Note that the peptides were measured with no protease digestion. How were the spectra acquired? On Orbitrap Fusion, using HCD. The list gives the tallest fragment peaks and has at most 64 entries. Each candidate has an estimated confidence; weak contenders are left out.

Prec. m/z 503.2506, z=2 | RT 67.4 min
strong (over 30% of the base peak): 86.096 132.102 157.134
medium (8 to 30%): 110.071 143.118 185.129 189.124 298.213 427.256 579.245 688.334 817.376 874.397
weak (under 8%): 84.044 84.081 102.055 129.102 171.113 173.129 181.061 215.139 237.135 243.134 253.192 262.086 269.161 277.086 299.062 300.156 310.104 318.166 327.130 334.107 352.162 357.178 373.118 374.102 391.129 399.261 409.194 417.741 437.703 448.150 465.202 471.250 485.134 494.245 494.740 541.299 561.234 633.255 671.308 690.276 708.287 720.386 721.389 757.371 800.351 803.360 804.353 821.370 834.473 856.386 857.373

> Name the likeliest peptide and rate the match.
ALLENM(ox)EGL (high)

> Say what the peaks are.
- immonium E-H2O, 84.044
- immonium L/I, 86.096
- immonium E, 102.055
- y1, 132.102
- a2, 157.134
- y2-H2O, 171.113
- b2, 185.129
- y2, 189.124
- internal LE-CO, 215.139
- internal LE, 243.134
- internal NM(ox), 262.086
- internal M(ox)E, 277.086
- b3, 298.213
- y3-H2O, 300.156
- y3, 318.166
- internal M(ox)EG, 334.107
- internal LEN, 357.178
- internal ENM(ox)-H2O, 373.118
- internal ENM(ox), 391.129
- a4, 399.261
- b4, 427.256
- internal NM(ox)EG, 448.150
- y4, 465.202
- p-CH4SO++, 471.250
- p-H2O++, 494.245
- p-NH3++, 494.740
- b5, 541.299
- y5-H2O, 561.234
- y5, 579.245
- b6-NH3, 671.308
- b6, 688.334
- y6-H2O, 690.276
- y6, 708.287
- y7-CH4SO, 757.371
- b7-NH3, 800.351
- y7-H2O, 803.360
- y7-NH3, 804.353
- b7, 817.376
- y7, 821.370
- b8-H2O, 856.386
- b8-NH3, 857.373
- b8, 874.397

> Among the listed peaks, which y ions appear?
y1, y2, y3, y4, y5, y6 and y7.

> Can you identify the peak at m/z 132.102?
Ion: y1. m/z: 132.102. Corresponds to the last residue (L), charge 1+.